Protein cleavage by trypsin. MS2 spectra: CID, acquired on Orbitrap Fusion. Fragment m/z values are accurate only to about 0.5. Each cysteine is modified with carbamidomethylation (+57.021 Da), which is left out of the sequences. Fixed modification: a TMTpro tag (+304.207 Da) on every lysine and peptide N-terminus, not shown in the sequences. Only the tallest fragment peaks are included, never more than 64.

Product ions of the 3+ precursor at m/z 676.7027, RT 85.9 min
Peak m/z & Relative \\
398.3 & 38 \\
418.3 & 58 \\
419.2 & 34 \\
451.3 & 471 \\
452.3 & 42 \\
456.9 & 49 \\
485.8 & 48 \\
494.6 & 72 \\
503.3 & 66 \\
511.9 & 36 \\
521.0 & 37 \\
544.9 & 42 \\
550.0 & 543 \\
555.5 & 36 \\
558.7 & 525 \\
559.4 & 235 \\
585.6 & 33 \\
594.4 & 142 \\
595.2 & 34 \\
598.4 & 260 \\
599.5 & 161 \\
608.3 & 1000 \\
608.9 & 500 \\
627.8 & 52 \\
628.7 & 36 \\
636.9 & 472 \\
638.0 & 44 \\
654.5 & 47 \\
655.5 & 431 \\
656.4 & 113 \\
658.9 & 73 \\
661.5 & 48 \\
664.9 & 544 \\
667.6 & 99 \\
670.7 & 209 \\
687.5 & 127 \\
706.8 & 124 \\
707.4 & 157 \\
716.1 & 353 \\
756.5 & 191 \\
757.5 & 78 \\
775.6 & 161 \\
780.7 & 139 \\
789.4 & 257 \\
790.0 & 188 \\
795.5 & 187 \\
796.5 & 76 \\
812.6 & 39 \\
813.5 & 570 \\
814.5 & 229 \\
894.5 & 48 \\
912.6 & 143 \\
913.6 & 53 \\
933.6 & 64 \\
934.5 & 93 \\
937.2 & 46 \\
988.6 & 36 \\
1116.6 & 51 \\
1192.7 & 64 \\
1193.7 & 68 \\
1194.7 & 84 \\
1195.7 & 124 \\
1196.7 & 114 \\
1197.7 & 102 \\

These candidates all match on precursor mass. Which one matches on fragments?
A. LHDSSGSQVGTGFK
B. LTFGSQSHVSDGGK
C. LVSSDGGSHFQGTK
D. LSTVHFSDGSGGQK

A

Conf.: 99%
Explained peaks: {"451.3": "y1", "598.4": "y2", "655.5": "y3", "756.5": "y4", "813.5": "y5", "912.6": "y6", "456.9": "y6++", "521.0": "y7++", "418.3": "b1", "988.6": "b7", "1116.6": "b8", "558.7": "b8++", "608.3": "b9++", "687.5": "b11++", "716.1": "b12++", "789.4": "b13++", "795.5": "y5-H2O", "894.5": "y6-H2O", "485.8": "b7-H2O++", "550.0": "b8-H2O++", "452.3": "y1 M+1", "656.4": "y3 M+1", "814.5": "y5 M+1", "913.6": "y6 M+1"}